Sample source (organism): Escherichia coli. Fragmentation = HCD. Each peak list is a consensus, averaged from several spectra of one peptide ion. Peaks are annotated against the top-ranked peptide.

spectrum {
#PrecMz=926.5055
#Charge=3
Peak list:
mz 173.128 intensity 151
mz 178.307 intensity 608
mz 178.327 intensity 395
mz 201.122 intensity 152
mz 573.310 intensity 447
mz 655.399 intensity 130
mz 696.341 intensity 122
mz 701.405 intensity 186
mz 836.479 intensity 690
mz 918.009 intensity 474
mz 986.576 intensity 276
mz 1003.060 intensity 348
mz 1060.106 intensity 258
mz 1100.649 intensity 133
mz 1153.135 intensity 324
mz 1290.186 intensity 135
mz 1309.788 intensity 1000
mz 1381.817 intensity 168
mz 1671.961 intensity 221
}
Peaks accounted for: 573.310: y5, 701.405: y6 +K, 986.576: y9 +TAI, 1309.788: y12 +PLL, 655.399: y12++, 1671.961: y16, 836.479: y16++, 918.009: y17++ +Y, 1003.060: y19++ +GI, 201.122: b2 +VT, 173.128: a2
Best candidate: VTGSEGELGIYPGHAPLLTAIKPGMIR, 90%
Mods: none; Cleavages seen: 8 of 26; Protein match: ATP synthase epsilon chain (atpC, P0A6E6); Species: Escherichia coli; Residues whose order the peaks leave open: V1-T2, G3-L8, G9-I10, P12-A15, P16-L18, T19-I21, P23-R27